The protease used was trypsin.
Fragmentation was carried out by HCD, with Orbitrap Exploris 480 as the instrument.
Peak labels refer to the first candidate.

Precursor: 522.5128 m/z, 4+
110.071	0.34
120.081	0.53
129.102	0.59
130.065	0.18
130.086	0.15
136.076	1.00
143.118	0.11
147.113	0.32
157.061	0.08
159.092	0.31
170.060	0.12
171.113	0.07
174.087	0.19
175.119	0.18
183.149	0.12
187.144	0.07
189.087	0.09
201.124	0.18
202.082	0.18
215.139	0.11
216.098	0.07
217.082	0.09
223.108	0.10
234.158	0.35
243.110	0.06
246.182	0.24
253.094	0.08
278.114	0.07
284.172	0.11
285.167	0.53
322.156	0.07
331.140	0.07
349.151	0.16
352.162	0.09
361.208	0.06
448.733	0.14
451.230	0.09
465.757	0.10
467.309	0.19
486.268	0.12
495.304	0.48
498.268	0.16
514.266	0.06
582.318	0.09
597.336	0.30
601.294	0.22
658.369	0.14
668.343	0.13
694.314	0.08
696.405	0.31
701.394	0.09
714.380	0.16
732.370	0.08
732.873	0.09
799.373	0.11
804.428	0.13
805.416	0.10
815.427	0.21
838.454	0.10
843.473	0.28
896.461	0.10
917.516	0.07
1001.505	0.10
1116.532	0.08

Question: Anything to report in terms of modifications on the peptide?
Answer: No.

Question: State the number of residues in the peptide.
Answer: The peptide is 17 residues long.

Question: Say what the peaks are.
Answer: immonium H (110.07), y1-H2O (129.10), y1-NH3 (130.09), immonium Y (136.08), y1 (147.11), immonium W (159.09), y2 (284.17), b2 (285.17), a4 (467.31), y4 (486.27), b4 (495.30), y5 (601.29), b5 (658.37), y6 (714.38), y7 (815.43), y8 (1001.51), y9 (1116.53)

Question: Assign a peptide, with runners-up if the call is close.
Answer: RQPIYNQADWTIDTTHK
Probability: 0.99
Runners-up: none

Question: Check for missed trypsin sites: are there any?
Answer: 1 (after R1).

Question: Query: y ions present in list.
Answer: y1, y2, y4, y5, y6, y7, y8 and y9.

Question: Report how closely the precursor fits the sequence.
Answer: We calculate m/z 522.5131, so the error is -0.5 ppm.

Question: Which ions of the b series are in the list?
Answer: b2, b4 and b5.